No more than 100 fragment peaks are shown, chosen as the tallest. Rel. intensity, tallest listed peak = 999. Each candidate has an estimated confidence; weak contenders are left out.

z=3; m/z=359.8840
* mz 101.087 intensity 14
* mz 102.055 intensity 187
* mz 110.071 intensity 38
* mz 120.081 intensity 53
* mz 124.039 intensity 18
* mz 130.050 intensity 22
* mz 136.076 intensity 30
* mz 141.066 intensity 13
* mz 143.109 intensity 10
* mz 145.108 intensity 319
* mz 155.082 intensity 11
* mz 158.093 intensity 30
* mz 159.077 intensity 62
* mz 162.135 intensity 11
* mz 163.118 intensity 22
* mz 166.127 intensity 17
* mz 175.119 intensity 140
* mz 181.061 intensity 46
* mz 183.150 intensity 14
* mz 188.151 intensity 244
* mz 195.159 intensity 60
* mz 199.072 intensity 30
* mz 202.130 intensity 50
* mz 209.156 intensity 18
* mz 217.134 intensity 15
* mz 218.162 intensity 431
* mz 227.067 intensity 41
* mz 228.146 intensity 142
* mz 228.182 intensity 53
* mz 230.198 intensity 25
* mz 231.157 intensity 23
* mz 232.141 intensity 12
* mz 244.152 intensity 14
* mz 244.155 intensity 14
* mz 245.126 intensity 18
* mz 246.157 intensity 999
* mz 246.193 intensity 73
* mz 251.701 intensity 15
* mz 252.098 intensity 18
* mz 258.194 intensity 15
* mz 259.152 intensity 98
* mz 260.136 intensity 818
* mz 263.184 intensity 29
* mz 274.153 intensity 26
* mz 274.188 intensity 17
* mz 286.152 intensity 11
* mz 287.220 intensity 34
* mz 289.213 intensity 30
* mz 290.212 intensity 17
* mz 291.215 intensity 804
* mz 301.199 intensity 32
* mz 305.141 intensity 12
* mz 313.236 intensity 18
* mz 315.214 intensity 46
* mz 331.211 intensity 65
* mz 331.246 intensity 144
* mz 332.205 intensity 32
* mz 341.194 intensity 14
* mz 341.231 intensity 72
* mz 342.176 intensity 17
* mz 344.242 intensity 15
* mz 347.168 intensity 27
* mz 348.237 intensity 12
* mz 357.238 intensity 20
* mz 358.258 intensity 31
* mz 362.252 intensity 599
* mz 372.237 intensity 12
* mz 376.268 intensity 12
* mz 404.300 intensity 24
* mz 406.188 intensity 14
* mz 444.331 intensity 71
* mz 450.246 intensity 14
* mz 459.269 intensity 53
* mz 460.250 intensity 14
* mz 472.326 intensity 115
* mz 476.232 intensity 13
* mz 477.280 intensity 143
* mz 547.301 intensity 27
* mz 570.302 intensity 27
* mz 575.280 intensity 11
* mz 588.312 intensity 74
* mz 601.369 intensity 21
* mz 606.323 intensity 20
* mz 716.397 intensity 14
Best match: [iTRAQ4plex]-TIIEDAK[iTRAQ4plex]
Chance of being right: 0.99
PTMs: an iTRAQ 4-plex tag on the N-terminus and an iTRAQ 4-plex tag on K7 | Monoisotopic mass: 1076.6321 Da | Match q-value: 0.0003 | From protein: MICOS complex subunit Mic60 (Immt, Q8CAQ8) | Location: 306-312 | Observed mass: 1076.630 Da | Residues whose order the peaks leave open: none
Peak annotations: 102.055 [immonium E] | 145.108 [intact tag] | 218.162 [a1] | 246.157 [b1] | 274.188 [y1-NH3] | 291.215 [y1] | 331.246 [a2] | 341.231 [b2-H2O] | 344.242 [y2-H2O] | 362.252 [y2] | 444.331 [a3] | 459.269 [y3-H2O] | 460.250 [y3-NH3] | 472.326 [b3] | 477.280 [y3] | 588.312 [y4-H2O] | 601.369 [b4] | 606.323 [y4] | 716.397 [b5]

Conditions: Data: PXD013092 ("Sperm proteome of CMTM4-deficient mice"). Sample: Mus musculus. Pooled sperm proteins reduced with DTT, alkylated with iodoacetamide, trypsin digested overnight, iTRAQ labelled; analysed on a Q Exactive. Conditions of this sample: material: sperm; itraq mix: Cmtm4 knockout and wild type. The peptides result from digestion with trypsin. For these measurements the instrument was Q Exactive.